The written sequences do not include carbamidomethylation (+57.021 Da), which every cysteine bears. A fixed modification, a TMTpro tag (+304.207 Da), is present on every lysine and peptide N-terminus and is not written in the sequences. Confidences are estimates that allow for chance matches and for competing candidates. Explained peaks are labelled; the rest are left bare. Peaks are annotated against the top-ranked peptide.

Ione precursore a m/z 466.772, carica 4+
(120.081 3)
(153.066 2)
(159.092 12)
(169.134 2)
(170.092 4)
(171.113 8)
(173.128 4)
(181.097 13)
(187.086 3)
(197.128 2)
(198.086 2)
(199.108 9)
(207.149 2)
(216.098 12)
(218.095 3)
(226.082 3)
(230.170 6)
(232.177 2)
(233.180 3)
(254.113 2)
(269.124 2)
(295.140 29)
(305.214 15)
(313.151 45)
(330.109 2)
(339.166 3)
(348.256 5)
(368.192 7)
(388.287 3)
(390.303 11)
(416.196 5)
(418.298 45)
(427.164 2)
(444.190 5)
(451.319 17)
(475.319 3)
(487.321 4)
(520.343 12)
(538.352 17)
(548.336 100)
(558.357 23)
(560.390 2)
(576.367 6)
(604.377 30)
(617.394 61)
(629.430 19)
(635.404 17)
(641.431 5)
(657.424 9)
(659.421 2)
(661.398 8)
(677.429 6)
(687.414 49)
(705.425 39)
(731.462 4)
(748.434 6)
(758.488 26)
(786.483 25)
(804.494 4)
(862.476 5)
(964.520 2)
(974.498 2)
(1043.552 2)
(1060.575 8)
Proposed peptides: none found
Observed mass: 1863.059 Da

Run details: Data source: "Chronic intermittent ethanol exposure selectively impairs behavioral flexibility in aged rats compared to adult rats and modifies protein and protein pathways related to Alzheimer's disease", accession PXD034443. The material is from Rattus norvegicus. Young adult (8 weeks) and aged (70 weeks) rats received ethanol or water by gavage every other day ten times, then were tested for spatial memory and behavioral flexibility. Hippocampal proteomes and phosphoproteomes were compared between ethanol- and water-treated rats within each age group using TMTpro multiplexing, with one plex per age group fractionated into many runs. Sample conditions: material: hippocampus; time: aged (70 weeks old at start); tmt mix: ethanol gavage and water gavage rats; fraction: 22. The proteins were cleaved with trypsin. Instrument for these spectra: Q Exactive HF.